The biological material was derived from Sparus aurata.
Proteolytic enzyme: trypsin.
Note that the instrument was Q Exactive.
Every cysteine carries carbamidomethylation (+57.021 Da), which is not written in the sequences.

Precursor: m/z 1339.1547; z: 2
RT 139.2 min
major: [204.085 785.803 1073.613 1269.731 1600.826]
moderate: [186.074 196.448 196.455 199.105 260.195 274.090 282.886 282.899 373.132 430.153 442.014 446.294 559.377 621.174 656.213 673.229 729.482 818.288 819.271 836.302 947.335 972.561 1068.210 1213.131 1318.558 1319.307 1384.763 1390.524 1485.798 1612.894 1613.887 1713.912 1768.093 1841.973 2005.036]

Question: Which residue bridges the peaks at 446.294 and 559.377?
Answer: Gap of 113.083 observed, consistent with residue mass 113.084 for leucine or isoleucine (L/I).

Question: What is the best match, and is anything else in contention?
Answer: GNEEENYQIDTDPVTNEGILSVIK
Est. probability: 0.90

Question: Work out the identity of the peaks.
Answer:
y2+: 260.195
internal NEE: 373.132
b4+: 430.153
y4+: 446.294
y5+: 559.377
b6-NH3+: 656.213
y7+: 729.482
b7-H2O+: 818.288
b7-NH3+: 819.271
b7+: 836.302
b8-NH3+: 947.335
y9+: 972.561
y10+: 1073.613
y12+: 1269.731
y13+: 1384.763
b12-H2O+: 1390.524
y14+: 1485.798
y15+: 1600.826
y16+: 1713.912
y17+: 1841.973
y18+: 2005.036

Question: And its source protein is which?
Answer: Cadherin 26, tandem duplicate 1 (A0A671W4A9), residues 307 to 330.

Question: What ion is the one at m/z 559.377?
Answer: Identity of m/z 559.377: y5+ - the last 5 residues (LSVIK), charge 1+.

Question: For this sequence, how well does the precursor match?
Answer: The calculated m/z comes out at 1339.1456, for an error of +6.8 ppm.